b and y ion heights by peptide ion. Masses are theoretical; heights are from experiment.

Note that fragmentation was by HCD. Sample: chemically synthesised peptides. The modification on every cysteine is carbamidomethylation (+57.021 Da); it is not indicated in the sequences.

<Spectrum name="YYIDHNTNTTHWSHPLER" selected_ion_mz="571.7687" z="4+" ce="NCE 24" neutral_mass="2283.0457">
<moz>175.119 257.653 327.134 440.218 462.738 514.298 531.267 555.245 577.277 581.791 590.925 615.619 632.315 653.314 689.337 707.668 738.389 796.882 885.885</moz>
<relInt>3 24 24 3 6 12 15 3 12 6 3 26 6 100 3 41 3 3 6</relInt>
<assignment>"y1" "y4²⁺" "b2" "b3" "y7²⁺" "y4" "y8²⁺" "b4" "y14³⁺" "y9²⁺" "b14³⁺" "y15³⁺" "y10²⁺" "y16³⁺" "y11²⁺" "y17³⁺" "y6" "y13²⁺" "b14²⁺"</assignment>
</Spectrum>

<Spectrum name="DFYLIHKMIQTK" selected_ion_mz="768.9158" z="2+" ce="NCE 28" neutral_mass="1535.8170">
<moz>248.160 263.103 376.219 426.166 443.252 489.303 499.794 539.250 556.336 620.344 637.868 652.334 695.863 711.402 748.439 789.393 885.497 917.488 998.582 1048.528 1111.666 1161.613 1289.671</moz>
<relInt>33 33 17 83 8 17 17 58 25 25 42 17 8 42 33 17 100 17 50 8 17 17 17</relInt>
<assignment>"y2" "b2" "y3" "b3" "y7²⁺" "y4" "y8²⁺" "b4" "y9²⁺" "y5" "y10²⁺" "b5" "b11²⁺" "y11²⁺" "y6" "b6" "y7" "b7" "y8" "b8" "y9" "b9" "b10"</assignment>
</Spectrum>

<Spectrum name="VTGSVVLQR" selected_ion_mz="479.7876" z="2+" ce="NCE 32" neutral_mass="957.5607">
<moz>175.119 201.123 303.178 345.177 416.262 444.245 515.330 614.398 701.430 758.452 859.500</moz>
<relInt>14 18 7 4 21 2 33 17 14 100 46</relInt>
<assignment>"y1" "b2" "y2" "b4" "y3" "b5" "y4" "y5" "y6" "y7" "y8"</assignment>
</Spectrum>

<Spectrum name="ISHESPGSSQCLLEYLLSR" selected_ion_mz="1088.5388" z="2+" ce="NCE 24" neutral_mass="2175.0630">
<moz>175.119 262.151 338.182 375.235 467.225 488.319 554.257 651.310 651.382 708.331 780.425 795.363 811.914 855.430 882.395 893.509 919.951 988.481 1006.593 1010.454 1031.997 1166.624 1170.484 1283.568 1294.682 1381.714 1396.653 1468.746 1525.695 1622.821 1688.758 1709.853 1801.843 1838.895 1914.927</moz>
<relInt>7 12 20 10 62 12 100 3 20 4 13 9 7 5 5 8 3 86 4 4 22 8 3 3 6 13 7 4 11 82 3 42 4 12 3</relInt>
<assignment>"y1" "y2" "b3" "y3" "b4" "y4" "b5" "b6" "y5" "b7" "y6" "b8" "y14²⁺" "y15²⁺" "b9" "y7" "y16²⁺" "y17²⁺" "y8" "b10" "y18²⁺" "y9" "b11" "b12" "y10" "y11" "b13" "y12" "b14" "y14" "b15" "y15" "b16" "y16" "b17"</assignment>
</Spectrum>

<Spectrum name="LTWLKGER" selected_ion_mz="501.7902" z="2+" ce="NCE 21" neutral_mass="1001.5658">
<moz>175.119 215.139 361.183 394.724 401.218 445.248 489.278 514.302 602.362 642.397 788.441 828.461 889.489</moz>
<relInt>13 31 32 100 16 39 39 15 29 3 44 9 4</relInt>
<assignment>"y1" "b2" "y3" "y6²⁺" "b3" "y7²⁺" "y4" "b4" "y5" "b5" "y6" "b7" "y7"</assignment>
</Spectrum>

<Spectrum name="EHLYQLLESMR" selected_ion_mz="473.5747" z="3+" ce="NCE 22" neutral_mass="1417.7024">
<moz>175.119 267.109 306.159 318.163 336.161 374.705 380.193 392.703 393.191 449.245 522.234 543.256 635.318 671.315 748.402 784.399 897.483</moz>
<relInt>5 3 3 11 16 1 5 11 29 6 100 6 40 40 9 57 4</relInt>
<assignment>"y1" "b2" "y2" "y5²⁺" "b5²⁺" "y6²⁺" "b3" "b6²⁺" "y3" "b7²⁺" "y4" "b4" "y5" "b5" "y6" "b6" "b7"</assignment>
</Spectrum>

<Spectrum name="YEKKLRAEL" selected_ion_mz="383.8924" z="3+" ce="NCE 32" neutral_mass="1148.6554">
<moz>132.102 293.113 365.235 409.748 421.208 429.282 445.266 488.283 493.803 509.788 601.367 729.462 857.557</moz>
<relInt>42 17 9 8 2 25 6 54 14 29 86 100 3</relInt>
<assignment>"y1" "b2" "y6²⁺" "b6²⁺" "b3" "y7²⁺" "b7²⁺" "y4" "y8²⁺" "b8²⁺" "y5" "y6" "y7"</assignment>
</Spectrum>

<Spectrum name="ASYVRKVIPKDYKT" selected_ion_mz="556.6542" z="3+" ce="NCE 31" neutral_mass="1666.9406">
<moz>120.066 159.076 248.160 322.140 376.203 402.740 411.224 432.745 459.282 507.808 526.251 571.856 577.309 629.369 654.346 673.911 705.404 710.901 751.398 755.443 774.948 798.959 804.473 864.483 917.557 1257.731</moz>
<relInt>100 26 9 4 48 32 23 3 36 3 10 10 3 41 12 11 17 24 70 24 40 17 23 7 40 4</relInt>
<assignment>"y1" "b2" "y2" "b3" "y6²⁺" "b7²⁺" "y3" "y7²⁺" "b8²⁺" "b9²⁺" "y4" "b10²⁺" "b5" "b11²⁺" "y5" "y11²⁺" "b6" "b12²⁺" "y6" "y12²⁺" "b13²⁺" "y13²⁺" "b7" "y7" "b8" "b11"</assignment>
</Spectrum>